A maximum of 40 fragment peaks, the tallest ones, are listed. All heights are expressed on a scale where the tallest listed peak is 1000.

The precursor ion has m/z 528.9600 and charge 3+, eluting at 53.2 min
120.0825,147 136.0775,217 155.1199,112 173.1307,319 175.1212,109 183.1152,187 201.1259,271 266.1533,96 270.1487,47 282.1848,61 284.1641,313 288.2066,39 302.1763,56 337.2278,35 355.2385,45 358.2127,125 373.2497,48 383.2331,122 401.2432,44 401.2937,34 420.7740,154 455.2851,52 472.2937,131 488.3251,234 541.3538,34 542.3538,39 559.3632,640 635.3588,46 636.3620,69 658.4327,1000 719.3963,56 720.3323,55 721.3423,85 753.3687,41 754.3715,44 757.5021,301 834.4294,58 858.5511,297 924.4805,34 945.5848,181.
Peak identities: 358.21 -> y3, 719.40 -> y6, 270.15 -> b5-NH3 2+, 120.08 -> immonium F, 136.08 -> immonium Y
Leading candidate: KGELQYFTFLPNK
Probability correct: 0.60

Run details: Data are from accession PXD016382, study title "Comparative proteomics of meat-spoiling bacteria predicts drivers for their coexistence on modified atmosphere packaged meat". The sample: material: bacterial cells; medium: meat simulation medium; time: exponential growth phase. The protease used was trypsin. The instrument in this experiment was Q Exactive HF-X; ions were fragmented by HCD.